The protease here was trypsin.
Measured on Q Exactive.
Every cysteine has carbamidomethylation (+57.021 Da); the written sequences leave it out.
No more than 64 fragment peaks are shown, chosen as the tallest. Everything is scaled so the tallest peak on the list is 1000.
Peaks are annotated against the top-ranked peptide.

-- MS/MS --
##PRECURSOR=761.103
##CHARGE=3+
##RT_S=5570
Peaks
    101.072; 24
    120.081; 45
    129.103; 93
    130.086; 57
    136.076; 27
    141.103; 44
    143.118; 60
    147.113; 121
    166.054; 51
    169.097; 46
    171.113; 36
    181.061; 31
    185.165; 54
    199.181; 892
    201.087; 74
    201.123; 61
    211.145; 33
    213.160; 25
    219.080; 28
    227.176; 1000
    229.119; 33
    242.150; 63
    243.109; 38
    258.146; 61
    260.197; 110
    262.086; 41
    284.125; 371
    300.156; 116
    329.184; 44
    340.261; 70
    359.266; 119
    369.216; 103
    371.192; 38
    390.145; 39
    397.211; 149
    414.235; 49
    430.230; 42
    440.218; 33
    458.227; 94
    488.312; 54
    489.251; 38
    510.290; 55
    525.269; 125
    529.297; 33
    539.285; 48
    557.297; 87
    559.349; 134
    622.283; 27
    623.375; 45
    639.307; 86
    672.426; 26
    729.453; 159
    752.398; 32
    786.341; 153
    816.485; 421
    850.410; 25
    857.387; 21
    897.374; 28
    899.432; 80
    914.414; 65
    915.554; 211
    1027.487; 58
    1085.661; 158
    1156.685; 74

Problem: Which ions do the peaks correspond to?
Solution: 147.113 -> y1 +K; 260.197 -> y2 +L; 359.266 -> y3 +V; 488.312 -> y4 +E; 559.349 -> y5 +A; 672.426 -> y6 +I; 729.453 -> y7 +G; 816.485 -> y8 +S; 915.554 -> y9 +V; 1085.661 -> y11 +GL; 1156.685 -> y12 +A; 227.176 -> b2 +II; 340.261 -> b3 +I; 623.375 -> b6 +PAD; 129.103 -> y1-H2O; 130.086 -> y1-NH3; 199.181 -> a2; 141.103 -> internal PA-CO; 143.118 -> internal GL-CO; 169.097 -> internal PA; 171.113 -> internal GL; 185.165 -> internal LV-CO; 201.087 -> internal AE; 201.123 -> internal DI-CO; 211.145 -> internal IP; 213.160 -> internal LV; 219.080 -> internal M[Oxidation]A; 229.119 -> internal DI; 242.150 -> internal IQ; 243.109 -> internal QN; 258.146 -> internal SGI; 262.086 -> internal NM[Oxidation]; 284.125 -> internal PAD; 300.156 -> internal ADI; 329.184 -> internal SGIA; 371.192 -> internal GIAE; 390.145 -> internal QNM[Oxidation]; 397.211 -> internal IPAD; 525.269 -> internal PADIQ; 639.307 -> internal PADIQN; 101.072 -> imm Q

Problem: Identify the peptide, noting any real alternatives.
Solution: IIIPADIQNM[Oxidation]AGLVSGIAEVLK
Conf.: near certain, 99%
Other possibilities: none found